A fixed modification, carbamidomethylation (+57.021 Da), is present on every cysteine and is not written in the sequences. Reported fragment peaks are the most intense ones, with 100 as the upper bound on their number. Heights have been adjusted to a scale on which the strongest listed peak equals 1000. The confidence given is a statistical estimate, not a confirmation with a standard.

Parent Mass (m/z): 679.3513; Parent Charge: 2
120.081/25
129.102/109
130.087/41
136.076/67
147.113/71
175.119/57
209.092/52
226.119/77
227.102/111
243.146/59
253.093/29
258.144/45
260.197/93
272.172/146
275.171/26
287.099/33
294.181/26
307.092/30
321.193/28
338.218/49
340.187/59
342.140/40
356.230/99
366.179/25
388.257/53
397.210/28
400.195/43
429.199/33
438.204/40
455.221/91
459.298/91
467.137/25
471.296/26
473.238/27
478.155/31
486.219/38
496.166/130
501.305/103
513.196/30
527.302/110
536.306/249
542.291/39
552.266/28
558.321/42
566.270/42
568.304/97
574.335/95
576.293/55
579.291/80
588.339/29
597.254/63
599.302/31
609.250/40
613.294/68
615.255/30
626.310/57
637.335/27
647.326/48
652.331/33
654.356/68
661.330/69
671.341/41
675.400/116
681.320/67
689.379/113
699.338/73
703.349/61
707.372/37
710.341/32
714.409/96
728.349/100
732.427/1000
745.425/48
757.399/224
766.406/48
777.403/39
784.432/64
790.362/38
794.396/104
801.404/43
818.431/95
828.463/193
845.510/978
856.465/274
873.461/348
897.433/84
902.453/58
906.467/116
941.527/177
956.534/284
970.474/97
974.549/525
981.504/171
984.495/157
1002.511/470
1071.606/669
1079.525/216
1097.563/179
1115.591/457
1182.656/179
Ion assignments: 147.113 is y1 +K, 260.197 is y2 +L, 675.400 is y6, 732.427 is y7 +G, 845.510 is y8 +L, 974.549 is y9 +E, 1071.606 is y10 +P, 536.306 is y10^2, 287.099 is b3 +GDN, 513.196 is b5 +PE, 129.102 is y1-H2O, 130.087 is y1-NH3, 714.409 is y7-H2O, 956.534 is y9-H2O, 527.302 is y10-H2O^2, 496.166 is b5-NH3, 609.250 is b6-NH3, 340.187 is internal-PEL, 397.210 is internal-PELG
Peptide call: GDNPELGTNSILK 0.99
Chemical formula: C57H96N16O22; Calculated monoisotopic mass: 1356.6885 Da; Mass error: -0.3 ppm; Matched intensity: 40%; From protein: Elongation factor Tu (PPAR00522_LOCUS2079, A0A7S0UPJ5); Location: 212-224
Likely co-fragmented peptide: NKLEGLEDALQK (2+), giving 243.146 is b2, 275.171 is y2, 356.230 is b3, 388.257 is y3, 542.291 is b5, 1002.511 is y9, 1115.591 is y10

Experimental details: Sampled organism(s): Polytomella sp. SAG 198.80. Experimental condition: strain: SAG 198.80; material: cells; medium: HBP medium with butyrate (1 gC/L); time: exponential growth phase. The protease used was trypsin. The instrument was Q Exactive HF.